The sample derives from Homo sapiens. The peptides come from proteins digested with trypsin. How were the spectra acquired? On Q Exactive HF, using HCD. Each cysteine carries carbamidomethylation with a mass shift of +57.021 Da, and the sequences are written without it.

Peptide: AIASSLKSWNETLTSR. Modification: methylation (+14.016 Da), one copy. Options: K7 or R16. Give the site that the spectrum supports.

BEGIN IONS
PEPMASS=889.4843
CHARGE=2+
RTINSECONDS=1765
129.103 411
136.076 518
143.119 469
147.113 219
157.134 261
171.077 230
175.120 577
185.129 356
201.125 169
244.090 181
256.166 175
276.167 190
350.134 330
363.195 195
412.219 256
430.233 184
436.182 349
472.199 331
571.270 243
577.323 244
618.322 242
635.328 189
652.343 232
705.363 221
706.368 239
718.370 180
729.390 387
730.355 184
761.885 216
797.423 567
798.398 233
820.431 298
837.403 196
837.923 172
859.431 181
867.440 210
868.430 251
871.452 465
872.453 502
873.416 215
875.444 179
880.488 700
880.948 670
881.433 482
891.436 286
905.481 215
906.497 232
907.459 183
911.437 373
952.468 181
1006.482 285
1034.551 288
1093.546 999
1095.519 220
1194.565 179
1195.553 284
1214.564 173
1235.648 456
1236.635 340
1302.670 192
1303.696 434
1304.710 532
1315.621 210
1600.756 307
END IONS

Ion evidence (y1 at 175.120, y7 at 820.431 and y9 at 1093.546) fits K7, not R16. Modification site K7, peptide AIASSLK(me)SWNETLTSR.

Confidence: 90%
Identified fragments: 1093.546 = y9, 880.488 = prec-18(2+), 880.948 = prec-17(2+), 175.120 = y1, 797.423 = y14(2+), 1235.648 = y10, 185.129 = b2, 820.431 = y7, 1006.482 = y8, 157.134 = a2, 412.219 = b5-18, 577.323 = y5, 618.322 = y10(2+), 706.368 = y6, 761.885 = y13(2+), 363.195 = y3, 1302.670 = b12, 430.233 = b5, 718.370 = y12(2+), 256.166 = b3